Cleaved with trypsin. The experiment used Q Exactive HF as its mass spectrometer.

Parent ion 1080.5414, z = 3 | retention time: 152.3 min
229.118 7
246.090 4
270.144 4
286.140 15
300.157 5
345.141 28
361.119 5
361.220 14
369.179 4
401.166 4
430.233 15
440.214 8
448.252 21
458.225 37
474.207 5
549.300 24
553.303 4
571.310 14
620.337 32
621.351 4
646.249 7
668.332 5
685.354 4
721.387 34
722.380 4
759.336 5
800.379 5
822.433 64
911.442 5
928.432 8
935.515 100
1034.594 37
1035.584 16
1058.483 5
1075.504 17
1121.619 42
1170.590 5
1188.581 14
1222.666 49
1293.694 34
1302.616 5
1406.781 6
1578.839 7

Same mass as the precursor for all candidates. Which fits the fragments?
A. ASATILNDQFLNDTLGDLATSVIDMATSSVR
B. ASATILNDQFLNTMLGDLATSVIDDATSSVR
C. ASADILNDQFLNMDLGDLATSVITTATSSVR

C = ASADILNDQFLNMDLGDLATSVITTATSSVR.

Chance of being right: 99%
Interpreted peaks:
y_3 +SVR: 361.220
y_4 +S: 448.252
y_5 +T: 549.300
y_6 +A: 620.337
y_7 +T: 721.387
y_8 +T: 822.433
y_9 +I: 935.515
y_10 +V: 1034.594
y_11 +S: 1121.619
y_12 +T: 1222.666
y_13 +A: 1293.694
y_14 +L: 1406.781
y_16 +GD: 1578.839
b_4: 345.141
b_5 +I: 458.225
b_6 +L: 571.310
b_7 +N: 685.354
b_8 +D: 800.379
b_9 +Q: 928.432
b_10 +F: 1075.504
b_11 +L: 1188.581
b_5-H2O: 440.214
b_6-H2O: 553.303
b_7-NH3: 668.332
b_10-NH3: 1058.483
b_11-H2O: 1170.590
a_5: 430.233
int. DI: 229.118
int. NM: 246.090
int. DLG: 286.140
int. ADI: 300.157
int. NMD: 361.119
int. DLGD: 401.166